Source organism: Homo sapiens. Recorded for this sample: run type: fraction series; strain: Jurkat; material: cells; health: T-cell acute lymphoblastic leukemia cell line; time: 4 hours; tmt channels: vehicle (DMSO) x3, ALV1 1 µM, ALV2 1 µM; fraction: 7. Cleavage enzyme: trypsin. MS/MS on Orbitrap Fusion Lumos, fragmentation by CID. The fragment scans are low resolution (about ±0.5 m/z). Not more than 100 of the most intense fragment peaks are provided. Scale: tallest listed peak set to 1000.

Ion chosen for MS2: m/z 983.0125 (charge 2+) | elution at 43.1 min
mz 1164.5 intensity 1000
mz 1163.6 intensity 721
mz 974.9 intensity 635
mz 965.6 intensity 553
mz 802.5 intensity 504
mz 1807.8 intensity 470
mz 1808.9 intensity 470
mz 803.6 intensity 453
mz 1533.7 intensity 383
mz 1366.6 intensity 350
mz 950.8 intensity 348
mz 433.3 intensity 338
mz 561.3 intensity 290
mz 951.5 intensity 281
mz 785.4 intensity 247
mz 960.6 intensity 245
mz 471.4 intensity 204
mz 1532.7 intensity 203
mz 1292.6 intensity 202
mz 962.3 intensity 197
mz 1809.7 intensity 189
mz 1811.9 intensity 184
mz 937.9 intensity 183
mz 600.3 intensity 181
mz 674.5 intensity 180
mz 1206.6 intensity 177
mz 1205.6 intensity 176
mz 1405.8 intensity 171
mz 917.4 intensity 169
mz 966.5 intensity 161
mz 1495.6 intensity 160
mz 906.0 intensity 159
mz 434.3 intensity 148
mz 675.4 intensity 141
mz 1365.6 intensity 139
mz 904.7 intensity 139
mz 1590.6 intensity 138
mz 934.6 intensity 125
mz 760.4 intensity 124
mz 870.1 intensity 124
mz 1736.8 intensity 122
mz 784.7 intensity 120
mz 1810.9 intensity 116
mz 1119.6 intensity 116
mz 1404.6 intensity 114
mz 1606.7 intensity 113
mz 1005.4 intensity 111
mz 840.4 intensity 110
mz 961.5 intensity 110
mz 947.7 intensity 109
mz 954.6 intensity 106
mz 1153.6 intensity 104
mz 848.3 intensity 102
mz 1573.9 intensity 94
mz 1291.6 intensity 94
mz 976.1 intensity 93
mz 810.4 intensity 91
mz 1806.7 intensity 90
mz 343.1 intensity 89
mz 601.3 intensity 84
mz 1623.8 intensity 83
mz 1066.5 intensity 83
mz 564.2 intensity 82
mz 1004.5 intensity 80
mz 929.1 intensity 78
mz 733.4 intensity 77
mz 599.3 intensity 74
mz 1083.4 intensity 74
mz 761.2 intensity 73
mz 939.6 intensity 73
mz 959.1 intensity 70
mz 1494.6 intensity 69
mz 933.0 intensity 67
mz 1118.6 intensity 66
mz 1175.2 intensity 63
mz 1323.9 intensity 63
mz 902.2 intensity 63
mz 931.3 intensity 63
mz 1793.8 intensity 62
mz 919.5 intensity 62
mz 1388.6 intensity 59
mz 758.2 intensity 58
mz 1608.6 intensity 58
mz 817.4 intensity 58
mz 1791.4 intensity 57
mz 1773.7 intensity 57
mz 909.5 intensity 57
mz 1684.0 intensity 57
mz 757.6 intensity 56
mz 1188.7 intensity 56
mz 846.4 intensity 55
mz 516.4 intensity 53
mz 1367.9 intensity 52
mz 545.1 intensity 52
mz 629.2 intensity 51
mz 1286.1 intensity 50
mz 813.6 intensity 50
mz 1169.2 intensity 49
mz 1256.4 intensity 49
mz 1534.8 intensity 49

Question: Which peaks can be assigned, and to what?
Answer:
y2: 433.3
y3: 561.3
y4: 674.5
y5: 802.5
y7: 1004.5
y8: 1118.6
y9: 1205.6
y10: 1365.6
y11: 1494.6
b1: 343.1
b2: 471.4
b3: 600.3
b4: 760.4
b6: 961.5
b8: 1163.6
b9: 1291.6
b10: 1404.6
b11: 1532.7
y5-NH3: 785.4
y9-NH3: 1188.7
precursor-NH3^2: 974.9
b3 M+1: 601.3
b4 M+1: 761.2

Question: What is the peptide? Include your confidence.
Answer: [TMT6plex]-LQEC[Carbamidomethyl]SNSDQLQGK[TMT6plex]
Confidence: 0.99
Not ruled out: none close